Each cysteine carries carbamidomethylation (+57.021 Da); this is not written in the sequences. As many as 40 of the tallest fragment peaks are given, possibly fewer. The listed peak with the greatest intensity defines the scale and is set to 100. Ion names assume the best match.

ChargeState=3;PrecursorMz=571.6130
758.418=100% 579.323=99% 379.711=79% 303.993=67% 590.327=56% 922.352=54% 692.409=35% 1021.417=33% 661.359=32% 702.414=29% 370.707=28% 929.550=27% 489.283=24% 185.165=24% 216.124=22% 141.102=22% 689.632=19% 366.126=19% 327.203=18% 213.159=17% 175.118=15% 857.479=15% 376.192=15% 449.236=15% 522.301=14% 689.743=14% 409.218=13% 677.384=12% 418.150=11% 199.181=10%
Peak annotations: 175.118 [y1]; 409.218 [y3]; 522.301 [y4]; 579.323 [y5]; 692.409 [y6]; 922.352 [b8]; 1021.417 [b9]
Interpretation: YGRDDDAEVLGISFR
Reliability: very likely, 90%
Competing matches: none
Molecular formula: C74H113N21O26 | Calculated mass: 1711.8166 Da | Intensity explained: 28% | Backbone bonds with an ion: 6 of 14 | Precursor neutral mass: 1711.817 Da

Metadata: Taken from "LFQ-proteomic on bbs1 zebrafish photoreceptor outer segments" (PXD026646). Organism of origin: Danio rerio. The sample was digested using trypsin. Mass spectrometer: Q Exactive HF. Fragmentation method: HCD.